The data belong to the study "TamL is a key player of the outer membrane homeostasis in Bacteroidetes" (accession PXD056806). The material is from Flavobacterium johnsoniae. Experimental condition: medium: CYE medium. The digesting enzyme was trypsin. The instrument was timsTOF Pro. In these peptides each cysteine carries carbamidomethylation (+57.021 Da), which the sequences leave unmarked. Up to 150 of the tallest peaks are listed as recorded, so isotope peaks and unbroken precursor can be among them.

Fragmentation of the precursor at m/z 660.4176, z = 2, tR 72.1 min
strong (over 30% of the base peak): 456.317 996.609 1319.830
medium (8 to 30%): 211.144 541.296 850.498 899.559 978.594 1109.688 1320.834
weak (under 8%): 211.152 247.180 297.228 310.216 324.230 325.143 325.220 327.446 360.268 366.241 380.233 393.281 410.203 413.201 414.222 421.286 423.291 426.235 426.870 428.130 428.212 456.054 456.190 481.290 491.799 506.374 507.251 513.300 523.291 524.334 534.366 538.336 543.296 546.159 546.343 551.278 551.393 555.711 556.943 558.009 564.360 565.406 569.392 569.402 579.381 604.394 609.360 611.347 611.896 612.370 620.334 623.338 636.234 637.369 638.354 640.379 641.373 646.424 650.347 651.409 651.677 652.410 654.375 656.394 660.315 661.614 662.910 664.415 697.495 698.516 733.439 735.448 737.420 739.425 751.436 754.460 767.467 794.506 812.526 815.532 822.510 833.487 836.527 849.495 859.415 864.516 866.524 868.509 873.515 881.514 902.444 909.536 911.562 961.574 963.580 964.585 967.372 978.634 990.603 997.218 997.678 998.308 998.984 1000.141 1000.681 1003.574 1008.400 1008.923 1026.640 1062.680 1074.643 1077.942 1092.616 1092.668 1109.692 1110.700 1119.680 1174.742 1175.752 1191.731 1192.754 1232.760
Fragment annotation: 456.317 is y(4); 569.402 is y(5); 697.495 is y(6); 812.526 is y(7); 899.559 is y(8); 996.609 is y(9); 1109.692 is y(10); 611.896 is y(11)(2+); 211.144 is b(2); 324.230 is b(3); 421.286 is b(4); 623.338 is b(6); 751.436 is b(7); 864.516 is b(8); 961.574 is b(9); 481.290 is b(9)(2+); 1074.643 is b(10); 794.506 is y(7)-H2O; 978.594 is y(9)-H2O; 1092.668 is y(10)-NH3; 546.343 is y(10)-H2O(2+); 836.527 is a(8); 651.409 is precursor-H2O(2+); 1319.830 is precursor; 413.201 is int IPSD; 428.212 is int PSDK; 541.296 is int PSDKL; 638.354 is int PSDKLP; 1110.700 is y(10) M+1; 1320.834 is precursor M+1
Peptide: PLIPSDKLPIVK (0.99)
PTMs: none
Calculated mass: 1318.8224 Da
Precursor error: -1.3 ppm
Matched intensity: 73%
Bonds covered: 10 of 11
Measured neutral mass: 1318.821 Da
Order taken from the database: V11-K12